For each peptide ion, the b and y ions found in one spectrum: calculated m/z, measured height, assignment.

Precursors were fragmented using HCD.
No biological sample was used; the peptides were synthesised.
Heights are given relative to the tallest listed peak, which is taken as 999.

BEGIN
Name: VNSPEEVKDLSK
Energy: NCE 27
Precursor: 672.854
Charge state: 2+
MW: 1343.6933
mz | Relative | label
--- | --- | ---
147.113 | 110 | y1
214.119 | 450 | b2
234.145 | 120 | y2
301.151 | 320 | b3
347.229 | 140 | y3
462.256 | 70 | y4
522.782 | 659 | y9(2+)
527.246 | 20 | b5
566.298 | 999 | y10(2+)
590.351 | 100 | y5
623.320 | 380 | y11(2+)
656.289 | 50 | b6
689.419 | 100 | y6
755.357 | 30 | b7
818.462 | 80 | y7
947.504 | 90 | y8
998.479 | 90 | b9
1044.557 | 609 | y9
1111.563 | 60 | b10
1131.589 | 320 | y10
1198.595 | 30 | b11
1245.632 | 30 | y11
END

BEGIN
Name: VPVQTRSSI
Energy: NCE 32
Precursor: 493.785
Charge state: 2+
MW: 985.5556
mz | Relative | label
--- | --- | ---
132.102 | 20 | y1
197.128 | 320 | b2
296.197 | 20 | b3
395.725 | 20 | y7(2+)
444.251 | 999 | y8(2+)
462.267 | 30 | y4
563.315 | 180 | y5
691.373 | 739 | y6
790.442 | 509 | y7
887.495 | 270 | y8
END

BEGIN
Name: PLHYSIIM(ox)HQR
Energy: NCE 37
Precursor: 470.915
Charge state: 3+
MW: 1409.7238
mz | Relative | label
--- | --- | ---
175.119 | 511 | y1
211.144 | 136 | b2
220.622 | 148 | y3(2+)
294.140 | 45 | y4(2+)
299.653 | 79 | b5(2+)
303.178 | 431 | y2
348.203 | 318 | b3
350.682 | 45 | y5(2+)
440.236 | 999 | y3
450.740 | 125 | y7(2+)
511.266 | 68 | b4
587.272 | 397 | y4
598.298 | 272 | b5
600.801 | 57 | y9(2+)
700.356 | 170 | y5
711.382 | 148 | b6
900.472 | 216 | y7
1063.535 | 68 | y8
END

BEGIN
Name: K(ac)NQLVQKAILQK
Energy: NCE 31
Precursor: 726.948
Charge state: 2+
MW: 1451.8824
mz | Relative | label
--- | --- | ---
147.113 | 420 | y1
275.171 | 430 | y2
285.156 | 809 | b2
388.255 | 649 | y3
413.214 | 999 | b3
476.782 | 270 | b8(2+)
501.340 | 250 | y4
526.298 | 569 | b4
533.324 | 190 | b9(2+)
572.377 | 420 | y5
584.874 | 210 | y10(2+)
625.367 | 320 | b5
641.896 | 300 | y11(2+)
700.472 | 310 | y6
753.425 | 240 | b6
828.530 | 509 | y7
927.599 | 899 | y8
952.557 | 539 | b8
1040.683 | 599 | y9
1065.641 | 609 | b9
1168.741 | 330 | y10
1178.726 | 390 | b10
1282.784 | 90 | y11
END

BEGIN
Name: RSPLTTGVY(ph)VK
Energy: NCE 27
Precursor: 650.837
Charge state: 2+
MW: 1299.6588
mz | Relative | label
--- | --- | ---
147.113 | 639 | y1
244.140 | 579 | b2
246.181 | 360 | y2
357.201 | 50 | b7(2+)
406.735 | 100 | b8(2+)
454.277 | 380 | b4
489.211 | 769 | y3
528.250 | 420 | b9(2+)
555.325 | 350 | b5
577.784 | 50 | b10(2+)
588.279 | 70 | y4
645.301 | 430 | y5
656.373 | 440 | b6
713.394 | 260 | b7
746.348 | 330 | y6
812.462 | 999 | b8
847.396 | 260 | y7
960.480 | 50 | y8
1055.492 | 719 | b9
1057.533 | 460 | y9
1144.565 | 110 | y10
1154.561 | 729 | b10
END

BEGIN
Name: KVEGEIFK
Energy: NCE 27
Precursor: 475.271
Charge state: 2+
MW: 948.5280
mz | Relative | label
--- | --- | ---
147.113 | 290 | y1
228.171 | 80 | b2
294.181 | 260 | y2
357.213 | 40 | b3
407.265 | 90 | y3
536.308 | 10 | y4
543.277 | 70 | b5
593.329 | 210 | y5
656.361 | 230 | b6
722.372 | 999 | y6
803.430 | 180 | b7
821.440 | 999 | y7
END

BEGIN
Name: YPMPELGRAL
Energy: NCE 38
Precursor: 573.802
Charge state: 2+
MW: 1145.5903
mz | Relative | label
--- | --- | ---
261.123 | 180 | b2
378.224 | 180 | y7(2+)
392.164 | 20 | b3
416.262 | 70 | y4
443.744 | 20 | y8(2+)
529.346 | 240 | y5
658.388 | 140 | y6
755.441 | 999 | y7
886.482 | 260 | y8
983.534 | 80 | y9
END

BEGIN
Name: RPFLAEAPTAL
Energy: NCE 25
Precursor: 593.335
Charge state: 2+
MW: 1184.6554
mz | Relative | label
--- | --- | ---
132.102 | 110 | y1
203.139 | 240 | y2
254.161 | 20 | b2
357.700 | 20 | b6(2+)
401.239 | 390 | y4
441.745 | 80 | b8(2+)
472.277 | 80 | y5
492.269 | 240 | b9(2+)
514.314 | 50 | b4
527.788 | 130 | b10(2+)
585.351 | 50 | b5
714.393 | 220 | b6
785.440 | 999 | y8
983.531 | 400 | b9
1054.568 | 230 | b10
END